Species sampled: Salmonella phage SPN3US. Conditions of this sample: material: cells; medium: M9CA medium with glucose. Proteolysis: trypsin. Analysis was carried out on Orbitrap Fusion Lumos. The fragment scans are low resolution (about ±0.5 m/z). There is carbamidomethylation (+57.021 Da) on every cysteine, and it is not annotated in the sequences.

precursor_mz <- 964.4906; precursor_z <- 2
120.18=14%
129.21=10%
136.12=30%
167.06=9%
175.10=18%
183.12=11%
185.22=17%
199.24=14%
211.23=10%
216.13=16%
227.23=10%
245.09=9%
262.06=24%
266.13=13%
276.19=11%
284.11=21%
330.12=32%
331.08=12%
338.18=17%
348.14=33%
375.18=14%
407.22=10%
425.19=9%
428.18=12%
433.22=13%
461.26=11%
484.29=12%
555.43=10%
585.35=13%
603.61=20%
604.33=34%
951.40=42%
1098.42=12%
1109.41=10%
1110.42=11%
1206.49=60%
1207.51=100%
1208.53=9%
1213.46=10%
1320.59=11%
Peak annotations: y1+ (175.10); y9+ (1109.41); y9++ (555.43); y10+ (1206.49); y10++ (603.61); b4-H2O+ (428.18); b2-NH3+ or y2-NH3+ (245.09); b2+ or y2+ (262.06); imm(Y) (136.12)
Likeliest peptide: FNPSYLPPQLAQYFSR (prob. 0.90)
Mods: none; Theoretical neutral mass: 1926.9628 Da; Observed mass: 1926.967 Da